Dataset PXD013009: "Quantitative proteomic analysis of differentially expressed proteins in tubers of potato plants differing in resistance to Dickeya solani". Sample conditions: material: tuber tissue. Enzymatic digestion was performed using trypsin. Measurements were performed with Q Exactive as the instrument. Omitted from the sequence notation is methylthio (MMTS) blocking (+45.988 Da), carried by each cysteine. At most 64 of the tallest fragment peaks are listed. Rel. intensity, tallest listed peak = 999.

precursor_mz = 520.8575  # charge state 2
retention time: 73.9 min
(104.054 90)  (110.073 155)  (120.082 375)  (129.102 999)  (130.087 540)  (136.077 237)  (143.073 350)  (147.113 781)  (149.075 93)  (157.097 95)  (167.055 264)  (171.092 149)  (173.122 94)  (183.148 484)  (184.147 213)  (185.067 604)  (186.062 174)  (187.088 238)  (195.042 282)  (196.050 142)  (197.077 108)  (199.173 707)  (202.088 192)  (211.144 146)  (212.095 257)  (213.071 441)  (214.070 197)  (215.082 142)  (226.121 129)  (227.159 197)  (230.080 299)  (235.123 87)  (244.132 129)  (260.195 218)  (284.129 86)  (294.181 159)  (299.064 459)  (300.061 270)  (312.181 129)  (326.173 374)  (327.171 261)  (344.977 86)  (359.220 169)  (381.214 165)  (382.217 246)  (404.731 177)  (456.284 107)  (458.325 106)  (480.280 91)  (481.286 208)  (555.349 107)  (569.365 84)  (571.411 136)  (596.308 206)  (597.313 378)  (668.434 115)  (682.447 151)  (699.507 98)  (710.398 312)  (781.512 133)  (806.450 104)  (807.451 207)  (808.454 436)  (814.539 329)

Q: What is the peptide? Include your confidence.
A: LLDKLVVLK [very strong]

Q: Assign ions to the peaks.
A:
* 129.10 = y1-H2O
* 130.09 = y1-NH3
* 147.11 = y1
* 260.20 = y2
* 458.33 = y4
* 571.41 = y5
* 682.45 = b6
* 699.51 = y6
* 781.51 = b7
* 814.54 = y7

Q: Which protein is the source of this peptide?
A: UTP--glucose-1-phosphate uridylyltransferase (P19595), residues 83 to 91; it is shared, with other genes numbering 8.

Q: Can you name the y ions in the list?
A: y1, y2, y4, y5, y6 and y7.

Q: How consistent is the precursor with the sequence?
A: Using the theoretical m/z of 520.8575, one obtains an error of -0.1 ppm.